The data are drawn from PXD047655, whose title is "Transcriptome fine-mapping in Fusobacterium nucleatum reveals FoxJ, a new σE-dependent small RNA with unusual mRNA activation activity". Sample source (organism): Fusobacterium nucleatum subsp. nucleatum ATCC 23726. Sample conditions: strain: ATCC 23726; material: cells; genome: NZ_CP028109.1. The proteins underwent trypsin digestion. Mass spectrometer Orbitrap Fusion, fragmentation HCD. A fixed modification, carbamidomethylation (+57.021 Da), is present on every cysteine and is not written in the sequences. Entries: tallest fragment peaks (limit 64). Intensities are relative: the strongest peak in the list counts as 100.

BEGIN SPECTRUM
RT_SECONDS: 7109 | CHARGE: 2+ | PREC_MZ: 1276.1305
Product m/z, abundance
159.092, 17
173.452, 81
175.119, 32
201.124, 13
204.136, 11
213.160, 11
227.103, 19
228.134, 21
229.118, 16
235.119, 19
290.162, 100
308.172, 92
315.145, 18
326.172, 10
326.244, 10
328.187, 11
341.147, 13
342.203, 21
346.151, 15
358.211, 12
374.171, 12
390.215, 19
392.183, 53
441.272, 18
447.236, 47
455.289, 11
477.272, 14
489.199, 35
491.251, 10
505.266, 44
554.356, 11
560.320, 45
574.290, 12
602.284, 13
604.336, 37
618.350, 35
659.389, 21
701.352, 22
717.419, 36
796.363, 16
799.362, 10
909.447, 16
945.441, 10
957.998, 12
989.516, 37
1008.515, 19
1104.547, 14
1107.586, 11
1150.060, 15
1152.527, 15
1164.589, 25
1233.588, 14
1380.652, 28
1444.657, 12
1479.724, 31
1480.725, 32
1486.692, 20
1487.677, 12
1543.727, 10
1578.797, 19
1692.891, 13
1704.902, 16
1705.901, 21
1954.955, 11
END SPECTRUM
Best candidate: GIHPEFDLVVFEDM[Oxidation]AGNQFLTR
Conf.: 75%
Measured neutral mass: 2550.246 Da
Labelled peaks: 290.162 = b3-H2O+, 308.172 = b3+, 989.516 = y9-CH4SO+, 489.199 = internal PEFD, 175.119 = y1+, 1480.725 = b13-H2O+, 1479.724 = y13-CH4SO+, 1380.652 = y12-CH4SO+, 701.352 = internal PEFDLV, 1008.515 = b9+, 1578.797 = y14-CH4SO+, 796.363 = b7+, 909.447 = b8+, 1104.547 = y10-CH4SO+, 1233.588 = y11-CH4SO+, 602.284 = internal PEFDL, 1444.657 = y12+, 374.171 = internal PEF, 328.187 = internal DLV, 1107.586 = b10+, 1543.727 = y13+